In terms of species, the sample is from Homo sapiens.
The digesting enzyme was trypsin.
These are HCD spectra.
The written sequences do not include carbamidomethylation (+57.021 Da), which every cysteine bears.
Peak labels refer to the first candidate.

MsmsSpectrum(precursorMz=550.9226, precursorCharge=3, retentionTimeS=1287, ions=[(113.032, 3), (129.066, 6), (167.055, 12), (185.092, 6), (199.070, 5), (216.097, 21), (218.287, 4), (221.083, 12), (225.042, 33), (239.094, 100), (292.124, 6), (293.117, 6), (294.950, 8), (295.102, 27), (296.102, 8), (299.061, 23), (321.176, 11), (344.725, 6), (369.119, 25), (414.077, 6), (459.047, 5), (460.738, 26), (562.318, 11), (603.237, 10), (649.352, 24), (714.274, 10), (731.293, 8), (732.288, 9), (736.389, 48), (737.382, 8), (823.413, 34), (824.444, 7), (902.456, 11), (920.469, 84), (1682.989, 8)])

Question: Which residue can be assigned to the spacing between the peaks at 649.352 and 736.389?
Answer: Gap: 87.037 | Match: serine (S) | Residue mass: 87.032

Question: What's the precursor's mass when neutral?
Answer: A neutral mass of 1649.746 Da follows from (m/z − 1.00728) × 3.

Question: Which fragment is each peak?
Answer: y3 321.176, y6 562.318, y7 649.352, y8 736.389, y9 823.413, y10 920.469, y10++ 460.738, b2 216.097, b6 603.237, b7 731.293, y10-H2O 902.456, b2-NH3 199.070, b7-NH3 714.274, int. PS 185.092

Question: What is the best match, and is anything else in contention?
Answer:
1) TNGDSQQPSSSGLASSK (0.99)

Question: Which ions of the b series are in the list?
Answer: b2, b6 and b7.

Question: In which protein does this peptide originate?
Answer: Nuclear pore complex protein Nup50 (NUP50, Q9UKX7), residues 133 to 149.

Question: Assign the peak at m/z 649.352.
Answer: m/z 649.352: y7, the last 7 residues (SGLASSK), charge 1+.